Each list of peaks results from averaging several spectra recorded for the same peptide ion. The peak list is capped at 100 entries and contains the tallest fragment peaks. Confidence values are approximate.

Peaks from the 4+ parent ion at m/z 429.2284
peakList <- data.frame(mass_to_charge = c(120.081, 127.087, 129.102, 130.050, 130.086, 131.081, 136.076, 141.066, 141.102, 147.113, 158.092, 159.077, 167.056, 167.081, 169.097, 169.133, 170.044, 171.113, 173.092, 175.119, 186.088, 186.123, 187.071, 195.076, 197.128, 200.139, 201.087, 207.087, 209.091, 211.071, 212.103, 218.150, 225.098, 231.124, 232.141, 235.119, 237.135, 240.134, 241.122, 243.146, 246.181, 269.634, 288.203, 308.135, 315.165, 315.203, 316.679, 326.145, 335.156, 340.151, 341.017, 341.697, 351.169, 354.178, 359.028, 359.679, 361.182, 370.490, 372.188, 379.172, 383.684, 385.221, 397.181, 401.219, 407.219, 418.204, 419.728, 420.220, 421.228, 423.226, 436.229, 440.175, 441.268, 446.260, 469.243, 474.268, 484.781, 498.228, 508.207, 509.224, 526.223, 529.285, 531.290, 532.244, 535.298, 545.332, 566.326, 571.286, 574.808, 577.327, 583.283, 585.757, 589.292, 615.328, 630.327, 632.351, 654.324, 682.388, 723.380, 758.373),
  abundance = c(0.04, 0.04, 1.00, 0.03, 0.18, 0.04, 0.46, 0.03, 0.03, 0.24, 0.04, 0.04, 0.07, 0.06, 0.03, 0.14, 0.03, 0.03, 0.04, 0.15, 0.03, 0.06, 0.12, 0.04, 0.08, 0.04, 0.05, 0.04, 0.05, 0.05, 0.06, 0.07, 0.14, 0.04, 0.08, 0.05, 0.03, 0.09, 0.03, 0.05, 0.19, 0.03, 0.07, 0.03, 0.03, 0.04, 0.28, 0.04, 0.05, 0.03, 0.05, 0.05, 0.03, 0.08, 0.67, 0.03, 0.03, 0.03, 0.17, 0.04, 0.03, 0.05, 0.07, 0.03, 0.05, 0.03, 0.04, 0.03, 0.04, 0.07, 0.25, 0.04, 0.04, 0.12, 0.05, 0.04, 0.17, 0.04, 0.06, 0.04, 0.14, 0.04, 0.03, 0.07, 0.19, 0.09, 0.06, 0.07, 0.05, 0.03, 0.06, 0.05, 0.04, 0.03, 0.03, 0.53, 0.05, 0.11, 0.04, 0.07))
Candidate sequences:
1. GGKEPNYSAKHVAEVK (confidence 0.99)
Modified residues: none; Formula: C75H120N22O24; Calculated mass: 1712.8846 Da; Bonds covered: 11 of 15; Protein: Phospho-2-dehydro-3-deoxyheptonate aldolase, Phe-sensitive (aroG, P0AB91); Protein positions: 235-250; Species: Escherichia coli; Stretches of unproven order: G1-K3, A9-K10, A13-E14
Labelled peaks:
129.102,y_1-H2O
130.086,y_1-NH3
136.076,imm(Y)
147.113,y_1
243.146,b_3
246.181,y_2
315.165,internal GKE
341.697,y_6(2+)
354.178,b_4-H2O
372.188,b_4
441.268,y_8(2+)
446.260,y_4
469.243,b_5
484.781,y_9(2+)
545.332,y_5
583.283,b_6
682.388,y_6

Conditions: Organism: Escherichia coli. The fragmentation method was HCD.